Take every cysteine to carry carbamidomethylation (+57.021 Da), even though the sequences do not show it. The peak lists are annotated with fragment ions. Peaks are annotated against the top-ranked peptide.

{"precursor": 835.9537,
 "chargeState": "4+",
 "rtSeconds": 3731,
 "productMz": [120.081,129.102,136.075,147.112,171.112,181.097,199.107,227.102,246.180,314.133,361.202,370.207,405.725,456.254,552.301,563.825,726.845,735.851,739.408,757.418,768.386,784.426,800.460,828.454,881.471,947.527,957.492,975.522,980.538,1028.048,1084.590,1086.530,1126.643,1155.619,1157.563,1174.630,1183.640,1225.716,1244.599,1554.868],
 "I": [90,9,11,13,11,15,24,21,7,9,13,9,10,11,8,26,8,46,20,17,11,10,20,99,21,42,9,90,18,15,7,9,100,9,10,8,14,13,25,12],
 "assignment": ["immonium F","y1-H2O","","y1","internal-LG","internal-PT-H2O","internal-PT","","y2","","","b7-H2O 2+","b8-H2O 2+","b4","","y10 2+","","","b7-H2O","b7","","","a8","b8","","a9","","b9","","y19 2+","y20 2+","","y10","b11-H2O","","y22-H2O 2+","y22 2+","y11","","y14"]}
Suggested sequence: LRADVTTAFPTLGTDQVSELVPGKEELNIVK
Confidence: highly likely, 90%
Modifications: none
Molecular formula: C148H246N38O49
Error: -2.1 ppm
Matched intensity: 75%
From protein: Eukaryotic translation initiation factor 2D (EIF2D, P41214)
Neutral mass: 3339.786 Da
Residues whose order the peaks leave open: L1-D4, V5-T7, P10-T11, G13-V17, S18-L20, P22-I29

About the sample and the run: This one is from Homo sapiens. Conditions of this sample: strain: HEK293; material: cells; extract: total proteome; method: SILAC labelling; fraction: 05. Proteins were subjected to digestion with trypsin. MS2 fragmentation method: HCD.